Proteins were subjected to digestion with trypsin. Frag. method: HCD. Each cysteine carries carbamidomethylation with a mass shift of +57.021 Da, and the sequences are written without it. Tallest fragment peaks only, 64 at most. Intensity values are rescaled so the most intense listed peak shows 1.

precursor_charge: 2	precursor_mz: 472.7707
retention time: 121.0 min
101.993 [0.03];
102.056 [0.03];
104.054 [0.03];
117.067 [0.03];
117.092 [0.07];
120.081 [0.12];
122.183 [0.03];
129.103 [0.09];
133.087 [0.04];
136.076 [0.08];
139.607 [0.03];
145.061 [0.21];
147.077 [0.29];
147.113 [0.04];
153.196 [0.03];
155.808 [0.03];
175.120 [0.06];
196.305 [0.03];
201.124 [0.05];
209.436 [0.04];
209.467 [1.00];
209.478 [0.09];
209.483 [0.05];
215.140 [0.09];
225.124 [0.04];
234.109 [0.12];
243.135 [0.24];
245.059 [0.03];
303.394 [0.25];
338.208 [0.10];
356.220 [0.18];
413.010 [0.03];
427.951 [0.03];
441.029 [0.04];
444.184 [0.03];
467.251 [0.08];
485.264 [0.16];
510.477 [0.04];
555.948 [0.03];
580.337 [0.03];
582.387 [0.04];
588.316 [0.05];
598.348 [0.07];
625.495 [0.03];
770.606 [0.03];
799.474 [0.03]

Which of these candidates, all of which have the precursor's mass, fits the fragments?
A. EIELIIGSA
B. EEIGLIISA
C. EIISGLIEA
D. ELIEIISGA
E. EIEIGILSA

Answer: D
Matching the b and y ions to the spectrum gives 4 for A, 0 for B, 2 for C, 6 for D and 2 for E.

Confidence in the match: high
Ions assigned:
147.077 → y2
243.135 → b2
356.220 → b3
485.264 → b4
234.109 → y3
338.208 → b3-H2O
215.140 → a2
467.251 → b4-H2O
598.348 → b5
225.124 → b2-H2O
580.337 → b5-H2O
102.056 → a1